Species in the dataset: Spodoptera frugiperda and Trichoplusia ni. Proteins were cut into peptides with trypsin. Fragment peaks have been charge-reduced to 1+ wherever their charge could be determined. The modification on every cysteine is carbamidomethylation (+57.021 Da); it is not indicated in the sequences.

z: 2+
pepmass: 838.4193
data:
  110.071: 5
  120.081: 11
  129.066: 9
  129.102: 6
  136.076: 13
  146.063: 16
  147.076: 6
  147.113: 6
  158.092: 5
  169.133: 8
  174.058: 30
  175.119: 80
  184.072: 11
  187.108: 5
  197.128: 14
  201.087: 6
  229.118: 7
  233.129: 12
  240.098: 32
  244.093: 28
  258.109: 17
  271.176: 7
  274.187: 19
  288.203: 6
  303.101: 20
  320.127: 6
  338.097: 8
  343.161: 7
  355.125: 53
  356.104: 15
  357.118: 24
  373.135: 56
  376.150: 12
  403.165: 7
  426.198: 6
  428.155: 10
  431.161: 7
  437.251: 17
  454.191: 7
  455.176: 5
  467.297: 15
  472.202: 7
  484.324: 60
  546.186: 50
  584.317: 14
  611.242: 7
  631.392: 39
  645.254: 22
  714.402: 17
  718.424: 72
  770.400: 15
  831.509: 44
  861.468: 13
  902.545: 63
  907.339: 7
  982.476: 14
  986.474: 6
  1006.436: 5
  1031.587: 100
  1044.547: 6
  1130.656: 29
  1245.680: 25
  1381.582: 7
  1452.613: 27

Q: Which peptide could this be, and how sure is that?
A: [Acetyl]-MEQDVEALSFPVLR
Reliability: high, 99%

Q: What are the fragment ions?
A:
mz,ion
120.08,imm F
146.06,a1
158.09,y1-NH3
169.13,int. PV-CO
174.06,b1
175.12,y1
197.13,int. PV
201.09,int. EA
229.12,int. VE
240.10,int. EQ-H2O
244.09,int. QD
258.11,int. EQ
271.18,y2-NH3
288.20,y2
303.10,b2
343.16,int. QDV
355.13,int. EQD-H2O
373.14,int. EQD
403.17,a3
431.16,b3
467.30,y4-NH3
472.20,int. EQDV
484.32,y4
546.19,b4
631.39,y5
645.25,b5
718.42,y6
831.51,y7
902.55,y8
1031.59,y9
1130.66,y10
1245.68,y11

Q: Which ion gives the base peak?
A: Peak at m/z 1031.587, assigned y9: the last 9 residues (EALSFPVLR), charge 1+.

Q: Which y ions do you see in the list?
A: y1, y2, y4, y5, y6, y7, y8, y9, y10 and y11.

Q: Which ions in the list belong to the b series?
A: b1, b2, b3, b4 and b5.

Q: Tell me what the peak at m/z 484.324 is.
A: You are looking at y4 at m/z 484.324, which corresponds to the last 4 residues (PVLR), charge 1+.